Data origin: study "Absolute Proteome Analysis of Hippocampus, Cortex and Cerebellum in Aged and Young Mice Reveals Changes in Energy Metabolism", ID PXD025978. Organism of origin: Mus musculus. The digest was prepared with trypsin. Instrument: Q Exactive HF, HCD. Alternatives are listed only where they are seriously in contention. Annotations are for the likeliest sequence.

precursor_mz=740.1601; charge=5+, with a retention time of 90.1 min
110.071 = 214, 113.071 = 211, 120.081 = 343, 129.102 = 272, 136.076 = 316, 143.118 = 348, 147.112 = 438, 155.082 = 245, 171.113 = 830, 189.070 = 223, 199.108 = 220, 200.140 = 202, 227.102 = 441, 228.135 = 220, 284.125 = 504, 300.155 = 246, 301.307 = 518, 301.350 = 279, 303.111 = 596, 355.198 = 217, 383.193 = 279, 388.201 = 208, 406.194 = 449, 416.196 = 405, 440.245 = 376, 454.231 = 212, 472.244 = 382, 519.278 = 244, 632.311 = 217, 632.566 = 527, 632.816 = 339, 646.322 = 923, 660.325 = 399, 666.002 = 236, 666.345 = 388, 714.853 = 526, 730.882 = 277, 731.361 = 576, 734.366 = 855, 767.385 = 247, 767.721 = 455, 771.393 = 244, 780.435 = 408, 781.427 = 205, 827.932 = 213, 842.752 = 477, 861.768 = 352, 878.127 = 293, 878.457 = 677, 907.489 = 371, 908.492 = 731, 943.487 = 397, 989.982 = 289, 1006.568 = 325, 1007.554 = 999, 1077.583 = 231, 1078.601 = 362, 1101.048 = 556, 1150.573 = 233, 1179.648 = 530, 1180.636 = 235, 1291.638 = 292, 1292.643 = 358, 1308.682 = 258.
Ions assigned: 646.322: y12^2, 734.366: y20^3, 878.457: y16^2, 303.111: b3, 1101.048: y20^2, 714.853: y13^2, 284.125: internal-GPE, 842.752: y23^3, 767.721: y21^3 13C, 147.112: y1, 416.196: b4, 440.245: y8^2, 1292.643: y12 13C, 861.768: y24^3, 1291.638: y12, 383.193: internal-GPEV, 129.102: y1-18, 767.385: y21^3, 771.393: y14^2, 1150.573: y21^2, 189.070: b2, 228.135: internal-LGG, 110.071: imm H, 827.932: y15^2, 388.201: a4
Peptide: GMNLLGGDENLGPEVGMQETLLHPGEEPRDGGHLK
Estimated probability: 0.90
Theoretical neutral mass: 3695.7672 Da
Share of listed intensity explained: 42%
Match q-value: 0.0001
Protein's organism: Mus musculus
Residues whose order the peaks leave open: G1-M2, L5-L11, P13-E14, G16-E19, P24-E27, P28-L34
Another precursor seems to contribute: VAETAVQLFISGDK, charge 2, m/z 739.40; its peaks: 171.113: b2, 300.155: b3, 406.194: y4, 519.278: y5, 666.345: y6, 907.489: y8